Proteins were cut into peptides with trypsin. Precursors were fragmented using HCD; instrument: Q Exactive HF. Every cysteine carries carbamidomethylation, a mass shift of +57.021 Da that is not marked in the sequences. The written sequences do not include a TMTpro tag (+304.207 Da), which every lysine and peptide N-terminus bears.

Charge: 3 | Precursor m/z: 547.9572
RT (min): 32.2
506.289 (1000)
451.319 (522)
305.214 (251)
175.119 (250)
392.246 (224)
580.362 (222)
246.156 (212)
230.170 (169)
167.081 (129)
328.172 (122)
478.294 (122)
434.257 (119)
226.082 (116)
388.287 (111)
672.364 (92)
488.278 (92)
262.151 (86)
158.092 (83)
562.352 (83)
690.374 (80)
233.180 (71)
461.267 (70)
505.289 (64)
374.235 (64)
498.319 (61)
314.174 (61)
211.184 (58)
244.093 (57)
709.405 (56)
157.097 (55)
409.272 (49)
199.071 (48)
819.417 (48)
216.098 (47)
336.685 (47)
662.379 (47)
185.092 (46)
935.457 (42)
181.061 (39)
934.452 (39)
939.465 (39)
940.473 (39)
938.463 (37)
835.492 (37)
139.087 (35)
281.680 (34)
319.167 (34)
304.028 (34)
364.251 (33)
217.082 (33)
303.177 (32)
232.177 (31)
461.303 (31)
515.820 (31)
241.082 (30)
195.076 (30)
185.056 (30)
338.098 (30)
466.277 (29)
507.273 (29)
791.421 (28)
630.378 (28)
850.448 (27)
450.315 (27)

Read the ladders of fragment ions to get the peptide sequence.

For the precursor at m/z 547.9572 in charge state 3+, the neutral mass is 1640.850 Da.

y series, read from the C-terminus, beginning at water plus a proton (19.018):
y1 451.319: +432.301 = K(+304.21)
y2 580.362: +129.043 = E
y3 709.405: +129.043 = E
Spacing between the final y ion and MH+: 932.45 = a gap, left open

The b series goes from the N-terminus, and its starting value is a proton (1.007):
b1 392.246: +391.239 = S with the terminal +304.21
b2 506.289: +114.043 = N
b4 690.374: +184.085 = tentatively P + S, order unknown
b5 819.417: +129.043 = E

From b 819.417, y 709.405 and the neutral mass: 114.04 = N

Partial sequence: SN(184.085 Da)ENEEK.

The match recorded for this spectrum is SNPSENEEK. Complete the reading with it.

- PS: calculated 184.085, observed 184.085
The whole peptide comes to 1640.850 Da, against 1640.850 measured.

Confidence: 99%
Identified fragments: {"y1": 451.319, "y2": 580.362, "y3": 709.405, "b1": 392.246, "b2": 506.289, "b4": 690.374, "b5": 819.417, "y2-H2O": 562.352, "y2-H2O(2+)": 281.680, "y5-NH3": 935.457, "b2-H2O": 488.278, "b4-H2O": 672.364, "a1": 364.251, "a2": 478.294, "a4": 662.379, "a5": 791.421, "int. PS-CO": 157.097, "int. PS-H2O": 167.081, "int. PS": 185.092, "int. SE-H2O": 199.071, "int. EN-CO": 216.098, "int. SE": 217.082, "int. EN-H2O": 226.082, "int. EN": 244.093, "whole tag": 305.214}